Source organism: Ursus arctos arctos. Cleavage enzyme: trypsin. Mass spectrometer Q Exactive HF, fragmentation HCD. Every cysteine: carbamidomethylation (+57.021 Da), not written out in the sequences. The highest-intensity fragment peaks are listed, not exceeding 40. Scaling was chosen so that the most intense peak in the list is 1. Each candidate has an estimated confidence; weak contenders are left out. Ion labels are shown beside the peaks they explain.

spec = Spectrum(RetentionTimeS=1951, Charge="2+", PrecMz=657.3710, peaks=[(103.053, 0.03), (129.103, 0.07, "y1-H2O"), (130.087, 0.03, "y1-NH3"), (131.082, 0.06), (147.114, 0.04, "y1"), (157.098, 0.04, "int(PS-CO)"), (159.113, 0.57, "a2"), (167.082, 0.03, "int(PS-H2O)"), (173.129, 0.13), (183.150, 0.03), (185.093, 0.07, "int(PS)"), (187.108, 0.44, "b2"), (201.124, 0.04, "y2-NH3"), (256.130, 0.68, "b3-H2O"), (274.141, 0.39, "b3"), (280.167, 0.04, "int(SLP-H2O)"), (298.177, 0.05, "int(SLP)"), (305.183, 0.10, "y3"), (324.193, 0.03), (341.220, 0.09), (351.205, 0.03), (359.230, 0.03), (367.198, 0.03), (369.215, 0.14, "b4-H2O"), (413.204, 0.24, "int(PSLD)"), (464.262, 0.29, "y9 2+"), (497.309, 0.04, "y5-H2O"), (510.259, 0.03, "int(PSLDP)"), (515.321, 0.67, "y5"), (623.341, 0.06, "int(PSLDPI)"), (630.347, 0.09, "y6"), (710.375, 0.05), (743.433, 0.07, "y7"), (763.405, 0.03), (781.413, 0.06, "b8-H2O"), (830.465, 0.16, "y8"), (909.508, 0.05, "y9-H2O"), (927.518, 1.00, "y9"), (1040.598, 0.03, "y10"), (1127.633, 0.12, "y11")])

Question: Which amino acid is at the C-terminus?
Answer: Lysine (K).

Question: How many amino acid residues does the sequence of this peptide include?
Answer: Peptide length = 13 residues.

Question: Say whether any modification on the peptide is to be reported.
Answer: No modifications to list.

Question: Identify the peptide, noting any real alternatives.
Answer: SVSLPSLDPISAK
Estimated probability: 99%

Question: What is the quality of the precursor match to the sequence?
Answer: Referenced to the computed m/z of 657.3692, the error is +2.7 ppm.

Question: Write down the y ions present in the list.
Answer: y1, y3, y5, y6, y7, y8, y9, y10 and y11.

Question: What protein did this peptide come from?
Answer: Apolipoprotein B (APOB, A0A452SJS0, Ursus americanus), residues 630 to 642 (shared; other genes: 1).